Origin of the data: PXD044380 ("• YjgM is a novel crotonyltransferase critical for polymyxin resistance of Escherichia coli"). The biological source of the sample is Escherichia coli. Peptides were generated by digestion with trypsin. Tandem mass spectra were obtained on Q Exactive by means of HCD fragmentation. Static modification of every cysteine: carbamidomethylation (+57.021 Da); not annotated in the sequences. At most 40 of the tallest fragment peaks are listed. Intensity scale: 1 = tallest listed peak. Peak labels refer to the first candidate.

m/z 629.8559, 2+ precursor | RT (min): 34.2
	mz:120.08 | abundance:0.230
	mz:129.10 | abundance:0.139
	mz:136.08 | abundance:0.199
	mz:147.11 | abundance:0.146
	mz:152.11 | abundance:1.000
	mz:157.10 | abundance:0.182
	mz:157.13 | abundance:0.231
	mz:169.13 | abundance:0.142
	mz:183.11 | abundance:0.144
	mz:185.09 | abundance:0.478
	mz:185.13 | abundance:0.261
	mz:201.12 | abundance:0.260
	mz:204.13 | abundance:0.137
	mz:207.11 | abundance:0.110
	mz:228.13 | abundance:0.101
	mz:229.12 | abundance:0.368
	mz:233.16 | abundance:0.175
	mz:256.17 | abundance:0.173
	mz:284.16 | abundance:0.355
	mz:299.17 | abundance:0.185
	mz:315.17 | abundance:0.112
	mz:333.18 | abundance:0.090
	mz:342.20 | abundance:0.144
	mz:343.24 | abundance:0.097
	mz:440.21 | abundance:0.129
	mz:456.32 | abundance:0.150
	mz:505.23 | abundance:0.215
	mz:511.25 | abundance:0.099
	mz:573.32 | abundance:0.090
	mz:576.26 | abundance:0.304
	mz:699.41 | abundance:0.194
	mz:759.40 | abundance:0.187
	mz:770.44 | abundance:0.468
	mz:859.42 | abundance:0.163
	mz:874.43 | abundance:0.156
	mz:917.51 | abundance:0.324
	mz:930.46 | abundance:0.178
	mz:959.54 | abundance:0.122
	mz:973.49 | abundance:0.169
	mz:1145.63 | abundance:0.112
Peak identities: 147.11 y1 +K; 456.32 y3 +K[Crotonyl]L; 699.41 y5 +NE; 770.44 y6 +A; 917.51 y7 +F; 1145.63 y9 +DL; 573.32 y9^2; 229.12 b2 +LD; 342.20 b3 +L; 129.10 y1-18; 201.12 a2; 440.21 internal NEK[Crotonyl]; 511.25 internal ANEK[Crotonyl]; 120.08 immonium F
Candidate sequences: {"LDLFANEK[Crotonyl]LK": "98%"}
Theoretical neutral mass: 1257.6969 Da
Error: +0.3 ppm
Share of listed intensity explained: 34%
Bonds covered: 7 of 9
Protein's organism: Escherichia coli
Residues the ladder does not order: N6-E7, K8-L9